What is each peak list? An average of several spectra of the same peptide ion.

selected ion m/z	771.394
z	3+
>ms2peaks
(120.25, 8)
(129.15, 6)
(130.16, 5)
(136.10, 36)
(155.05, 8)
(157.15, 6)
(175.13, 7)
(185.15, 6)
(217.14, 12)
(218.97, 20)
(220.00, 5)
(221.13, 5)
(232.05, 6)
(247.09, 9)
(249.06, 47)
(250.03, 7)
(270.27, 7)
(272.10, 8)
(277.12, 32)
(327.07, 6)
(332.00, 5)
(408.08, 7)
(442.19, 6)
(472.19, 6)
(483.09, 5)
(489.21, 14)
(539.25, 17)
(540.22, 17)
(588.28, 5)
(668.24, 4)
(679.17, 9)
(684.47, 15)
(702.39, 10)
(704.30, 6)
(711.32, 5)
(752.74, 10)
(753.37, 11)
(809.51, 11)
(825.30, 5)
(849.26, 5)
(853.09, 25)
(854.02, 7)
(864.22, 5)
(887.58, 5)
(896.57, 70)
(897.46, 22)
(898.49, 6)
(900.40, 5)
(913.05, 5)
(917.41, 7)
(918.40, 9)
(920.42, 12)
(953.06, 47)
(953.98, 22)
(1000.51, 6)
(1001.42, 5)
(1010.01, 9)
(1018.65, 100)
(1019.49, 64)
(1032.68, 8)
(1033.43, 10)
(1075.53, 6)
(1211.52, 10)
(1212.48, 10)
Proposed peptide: YIMLSSIHRPYSYIVPC(cam)GR
Posterior probability: 0.99
Monoisotopic mass: 2311.1606 Da
Explained intensity: 54%
Order not shown by the fragments: Y1-I2, P10-S12, Y13-I14, P16-C17
Ion assignments: y1 = 175.13; y2 = 232.05; y4 = 489.21; y5 = 588.28; y7 = 864.22; y10 = 1211.52; y11^2+ = 684.47; y12^2+ = 753.37; y13^2+ = 809.51; y13^3+ = 540.22; y14^2+ = 853.09; y15^2+ = 896.57; y16^2+ = 953.06; y17^2+ = 1018.65; b2 = 277.12; b3 = 408.08; y1-18 = 157.15; y4-17 = 472.19; a2 = 249.06; y17-17^2+ or y17-18^2+ = 1010.01; imm Y = 136.10

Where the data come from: The sample under study is from Zea mays. Note that fragmentation was by HCD. Fragment m/z values are accurate only to about 0.5.